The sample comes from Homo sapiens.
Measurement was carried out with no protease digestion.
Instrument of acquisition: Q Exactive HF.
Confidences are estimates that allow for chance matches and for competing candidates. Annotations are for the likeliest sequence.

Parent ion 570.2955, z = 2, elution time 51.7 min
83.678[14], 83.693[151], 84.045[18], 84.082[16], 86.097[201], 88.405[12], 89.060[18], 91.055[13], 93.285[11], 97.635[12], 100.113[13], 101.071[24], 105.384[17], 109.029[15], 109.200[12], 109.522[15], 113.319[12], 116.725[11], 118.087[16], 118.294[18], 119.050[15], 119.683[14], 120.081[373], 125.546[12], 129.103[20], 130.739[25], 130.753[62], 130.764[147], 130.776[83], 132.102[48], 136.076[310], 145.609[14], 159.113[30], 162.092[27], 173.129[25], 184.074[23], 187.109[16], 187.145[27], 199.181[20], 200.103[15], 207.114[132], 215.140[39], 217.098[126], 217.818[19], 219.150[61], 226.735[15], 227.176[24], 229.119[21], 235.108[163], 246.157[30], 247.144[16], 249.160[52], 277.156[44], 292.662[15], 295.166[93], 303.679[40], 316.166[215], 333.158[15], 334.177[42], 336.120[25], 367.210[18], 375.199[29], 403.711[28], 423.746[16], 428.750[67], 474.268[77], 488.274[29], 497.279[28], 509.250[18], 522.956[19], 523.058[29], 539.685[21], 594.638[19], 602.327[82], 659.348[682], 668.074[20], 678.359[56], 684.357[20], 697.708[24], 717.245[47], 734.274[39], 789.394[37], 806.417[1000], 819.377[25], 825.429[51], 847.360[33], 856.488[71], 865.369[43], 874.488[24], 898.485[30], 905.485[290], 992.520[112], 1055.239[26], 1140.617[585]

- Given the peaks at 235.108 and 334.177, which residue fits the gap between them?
  Observed difference: 99.069. Matching residue: valine (V). Residue mass: 99.068.

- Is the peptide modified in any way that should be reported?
  No modification to report.

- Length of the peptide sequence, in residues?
  Residues: 10.

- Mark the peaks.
  y2 +RA at 246.16 | y3 +E at 375.20 | y4 +V at 474.27 | y5 +Q at 602.33 | y6 +G at 659.35 | y7 +F at 806.42 | y7^2 at 403.71 | y8 +V at 905.49 | y9 +S at 992.52 | b2 +FS at 235.11 | b3 +V at 334.18 | y5-H2O^2 at 292.66 | y7-NH3 at 789.39 | b2-H2O at 217.10 | b3-H2O at 316.17 | a2 at 207.11 | internal SV-CO at 159.11 | internal SV at 187.11 | internal VF-CO at 219.15 | internal VE at 229.12 | internal VF at 247.14 | internal FGQ at 333.16 | Imm-E-H2O at 84.05 | Imm-Q at 101.07 | Imm-F at 120.08

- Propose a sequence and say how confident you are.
  FSVFGQVERA (0.99)

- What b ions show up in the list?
  b2 and b3.